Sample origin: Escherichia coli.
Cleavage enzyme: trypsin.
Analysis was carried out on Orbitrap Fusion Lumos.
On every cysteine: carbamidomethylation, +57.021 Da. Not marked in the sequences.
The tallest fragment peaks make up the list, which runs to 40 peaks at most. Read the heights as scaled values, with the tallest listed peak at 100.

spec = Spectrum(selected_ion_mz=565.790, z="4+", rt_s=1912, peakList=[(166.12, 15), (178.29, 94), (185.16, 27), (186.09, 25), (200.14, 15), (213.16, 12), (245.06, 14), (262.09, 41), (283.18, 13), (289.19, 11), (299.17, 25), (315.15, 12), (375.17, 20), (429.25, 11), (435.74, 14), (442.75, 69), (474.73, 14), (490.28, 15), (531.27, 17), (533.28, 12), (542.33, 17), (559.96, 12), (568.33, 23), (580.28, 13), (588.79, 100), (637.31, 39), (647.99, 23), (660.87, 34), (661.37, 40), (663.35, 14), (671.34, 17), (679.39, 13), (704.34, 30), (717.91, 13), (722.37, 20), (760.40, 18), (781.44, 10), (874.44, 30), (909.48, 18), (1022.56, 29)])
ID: FRGHQHANLDPLGLWQQDK
Reliability: good, 90%
Modified residues: none
Formula: C101H150N32O28
Calculated mass: 2259.1297 Da
Bond coverage: 7 of 18
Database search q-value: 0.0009
From protein: 2-oxoglutarate dehydrogenase E1 component (sucA, P0AFG5)
Taxon: Escherichia coli
Observed mass: 2259.131 Da
Matched peaks: {"588.79": "b10²⁺", "637.31": "b11²⁺", "874.44": "y7", "704.34": "y5", "299.17": "internal-ANL", "722.37": "b13²⁺", "531.27": "b9²⁺", "474.73": "b8²⁺", "580.28": "b10-NH3²⁺"}